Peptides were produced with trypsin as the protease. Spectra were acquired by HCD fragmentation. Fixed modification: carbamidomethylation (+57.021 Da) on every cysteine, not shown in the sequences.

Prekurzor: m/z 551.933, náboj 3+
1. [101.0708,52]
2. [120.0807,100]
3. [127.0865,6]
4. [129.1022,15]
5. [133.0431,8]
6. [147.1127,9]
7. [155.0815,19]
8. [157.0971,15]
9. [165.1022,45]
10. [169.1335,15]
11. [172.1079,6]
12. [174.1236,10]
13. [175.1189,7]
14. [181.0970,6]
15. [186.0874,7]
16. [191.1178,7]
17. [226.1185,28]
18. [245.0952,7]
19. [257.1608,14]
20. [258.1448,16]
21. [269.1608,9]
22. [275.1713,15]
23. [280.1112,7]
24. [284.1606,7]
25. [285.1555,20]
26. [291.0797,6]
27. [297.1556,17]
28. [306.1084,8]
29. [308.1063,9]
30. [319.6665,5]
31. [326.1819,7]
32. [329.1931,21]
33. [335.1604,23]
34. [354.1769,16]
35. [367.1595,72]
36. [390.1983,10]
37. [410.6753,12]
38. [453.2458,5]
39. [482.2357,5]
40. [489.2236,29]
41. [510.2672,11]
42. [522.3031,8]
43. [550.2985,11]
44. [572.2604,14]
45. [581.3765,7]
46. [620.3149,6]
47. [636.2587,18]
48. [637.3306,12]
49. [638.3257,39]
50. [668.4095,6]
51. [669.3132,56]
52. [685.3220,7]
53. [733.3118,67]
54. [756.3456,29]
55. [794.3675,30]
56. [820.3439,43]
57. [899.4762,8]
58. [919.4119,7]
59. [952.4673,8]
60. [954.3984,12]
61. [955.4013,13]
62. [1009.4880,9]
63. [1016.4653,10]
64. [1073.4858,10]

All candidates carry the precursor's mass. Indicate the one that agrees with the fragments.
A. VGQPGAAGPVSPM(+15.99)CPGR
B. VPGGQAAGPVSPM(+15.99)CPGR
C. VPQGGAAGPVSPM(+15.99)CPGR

VGQPGAAGPVSPM(+15.99)CPGR (A). The b and y ions that match come to 17 for A, 14 for B and 14 for C.

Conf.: very high
What each peak is: 367.1595 is y6(2+), 733.3118 is y6, 669.3132 is y6-CH4SO, 101.0708 is immonium Q, 165.1022 is y3(2+), 820.3439 is y7, 638.3257 is b8, 756.3456 is y7-CH4SO, 489.2236 is y4, 226.1185 is QP internal, 335.1604 is y6-CH4SO(2+), 329.1931 is y3, 285.1555 is b3, 155.0815 is PG internal, 636.2587 is y5, 297.1556 is PGAA internal, 354.1769 is QPGA internal, 157.0971 is b2, 129.1022 is a2, 257.1608 is a3, 572.2604 is y5-CH4SO, 410.6753 is y7(2+), 510.2672 is b6, 1016.4653 is y9, 1073.4858 is y10, 1009.4880 is y10-CH4SO, 952.4673 is y9-CH4SO, 133.0431 is immonium C(cam), 685.3220 is y14(2+), 175.1189 is y1, 245.0952 is PM(+15.99) internal, 284.1606 is PVS internal, 186.0874 is GQ internal, 919.4119 is y8, 127.0865 is PG-CO internal, 620.3149 is b8-H2O